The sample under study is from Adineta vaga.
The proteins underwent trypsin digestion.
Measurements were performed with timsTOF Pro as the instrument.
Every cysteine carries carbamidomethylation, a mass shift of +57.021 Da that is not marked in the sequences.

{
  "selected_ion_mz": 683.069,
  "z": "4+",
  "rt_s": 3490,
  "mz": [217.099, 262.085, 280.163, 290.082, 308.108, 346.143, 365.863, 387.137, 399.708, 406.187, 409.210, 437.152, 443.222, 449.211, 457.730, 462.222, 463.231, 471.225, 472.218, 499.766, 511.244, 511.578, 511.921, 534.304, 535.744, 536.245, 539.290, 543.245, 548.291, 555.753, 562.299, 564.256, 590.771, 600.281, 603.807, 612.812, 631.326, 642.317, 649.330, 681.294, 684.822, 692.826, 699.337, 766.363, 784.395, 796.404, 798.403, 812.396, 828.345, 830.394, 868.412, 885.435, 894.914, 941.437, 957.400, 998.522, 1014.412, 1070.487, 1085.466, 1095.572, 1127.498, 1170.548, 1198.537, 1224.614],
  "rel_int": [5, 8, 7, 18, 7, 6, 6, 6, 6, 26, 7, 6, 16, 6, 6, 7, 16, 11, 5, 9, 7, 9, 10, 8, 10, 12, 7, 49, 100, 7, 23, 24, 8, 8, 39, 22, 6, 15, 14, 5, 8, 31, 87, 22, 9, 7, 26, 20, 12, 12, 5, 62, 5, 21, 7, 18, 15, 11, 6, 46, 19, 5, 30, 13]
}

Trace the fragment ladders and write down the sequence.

The precursor's neutral mass is 2728.247 Da, given m/z 683.069 and charge 4+.

y ladder (C-terminus first), start = water + proton (19.018):
y 406.187: +387.169 = an open gap
y 543.245: +137.058 = H
y 642.317: +99.072 = V
y 699.337: +57.020 = G
y 798.403: +99.066 = V
y 885.435: +87.032 = S
y 998.522: +113.087 = L/I
y 1095.572: +97.050 = P
y 1224.614: +129.042 = E
Delta (MH+ - last y): 1504.64 = an open gap

b series (read from the N-terminus; start 1.007, a proton):
b 463.231: +462.224 = an open gap
b 562.299: +99.068 = V
b 649.330: +87.031 = S
b 812.396: +163.066 = Y
b 941.437: +129.041 = E
b 1070.487: +129.050 = E
b 1127.498: +57.011 = G
b 1198.537: +71.039 = A

The complement of y 1224.614 lies 307.11 from b 1198.537: a mass that would fit C(+57.02) + F

Together the steps give <gap 462.224>VSYEEGA<gap 307.11>EPLSVGVH<gap 387.169>, with each open stretch written as its mass. L is written for L/I.

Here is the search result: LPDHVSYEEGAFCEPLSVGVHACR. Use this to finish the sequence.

Gap 462.224 -> LPDH (462.223)
Gap 307.11 -> FC(cam) (307.099)
Gap 387.169 -> AC(cam)R (387.169)
Its calculated mass is 2728.237 Da, and the precursor gives 2728.247.

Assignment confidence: 99%
Annotation: 406.187 [y3], 543.245 [y4], 642.317 [y5], 699.337 [y6], 798.403 [y7], 399.708 [y7^2], 885.435 [y8], 443.222 [y8^2], 998.522 [y9], 499.766 [y9^2], 1095.572 [y10], 548.291 [y10^2], 365.863 [y10^3], 1224.614 [y11], 612.812 [y11^2], 692.826 [y12^2], 462.222 [y12^3], 766.363 [y13^2], 511.244 [y13^3], 830.394 [y15^2], 894.914 [y16^2], 463.231 [b4], 562.299 [b5], 649.330 [b6], 812.396 [b7], 941.437 [b8], 471.225 [b8^2], 1070.487 [b9], 535.744 [b9^2], 1127.498 [b10], 564.256 [b10^2], 1198.537 [b11], 868.412 [y8-NH3], 539.290 [y10-H2O^2], 603.807 [y11-H2O^2], 631.326 [b6-H2O], 590.771 [b11-H2O^2], 534.304 [a5], 784.395 [a7], 1170.548 [a11], 262.085 [internal CE-CO], 290.082 [internal CE], 308.108 [internal FC], 387.137 [internal CEP], 437.152 [internal FCE], 536.245 [internal PDHVS], 511.578 [y13^3 iso1]